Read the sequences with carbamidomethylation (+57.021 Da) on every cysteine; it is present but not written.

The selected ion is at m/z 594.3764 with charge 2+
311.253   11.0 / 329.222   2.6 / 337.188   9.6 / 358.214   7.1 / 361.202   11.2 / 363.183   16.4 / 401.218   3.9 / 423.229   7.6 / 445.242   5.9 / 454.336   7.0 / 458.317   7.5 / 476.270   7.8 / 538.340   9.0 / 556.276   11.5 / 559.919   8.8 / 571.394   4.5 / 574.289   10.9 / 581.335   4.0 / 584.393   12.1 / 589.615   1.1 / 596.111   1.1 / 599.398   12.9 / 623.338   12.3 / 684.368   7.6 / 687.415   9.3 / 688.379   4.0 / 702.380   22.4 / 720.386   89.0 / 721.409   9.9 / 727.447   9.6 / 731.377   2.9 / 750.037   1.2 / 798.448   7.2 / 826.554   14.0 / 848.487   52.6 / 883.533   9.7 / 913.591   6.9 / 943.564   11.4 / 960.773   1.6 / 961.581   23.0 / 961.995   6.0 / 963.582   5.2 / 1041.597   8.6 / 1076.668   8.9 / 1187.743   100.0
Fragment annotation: 363.183 [y3 +SEK] | 476.270 [y4 +I] | 623.338 [y5 +F] | 720.386 [y6 +P] | 848.487 [y7 +K] | 961.581 [y8 +L] | 702.380 [y6-H2O] | 943.564 [y8-H2O] | 1187.743 [precursor] | 358.214 [internal-PFI] | 445.242 [internal-PFIS] | 574.289 [internal-PFISE]
Possible sequences:
#1 LLLKPFISEK (0.99)
Chemical formula: C58H98N12O14
Calculated mass: 1186.7325 Da
Precursor error: +4.8 ppm
Matched intensity: 60%
Cleavages seen: 6 of 9
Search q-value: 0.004
Protein: Heptosyltransferase-2 (SAMN05444388_105265, A0A1M5P7M6)
Taxon: Flavobacterium johnsoniae
Precursor neutral mass: 1186.738 Da
Cleavage: one end was not made by the enzyme
Order not fixed by the main ion series: S8-K10

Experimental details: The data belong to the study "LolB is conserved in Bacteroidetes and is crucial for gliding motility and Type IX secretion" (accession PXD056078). Organism of origin: Flavobacterium johnsoniae. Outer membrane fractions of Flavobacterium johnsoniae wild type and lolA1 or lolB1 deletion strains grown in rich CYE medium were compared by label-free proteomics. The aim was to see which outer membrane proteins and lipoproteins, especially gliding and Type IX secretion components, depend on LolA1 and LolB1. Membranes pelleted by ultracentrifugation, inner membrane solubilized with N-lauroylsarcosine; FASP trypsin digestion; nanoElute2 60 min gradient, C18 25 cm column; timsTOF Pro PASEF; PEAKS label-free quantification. Protease for the digest: trypsin. Measurements were performed with timsTOF Pro as the instrument.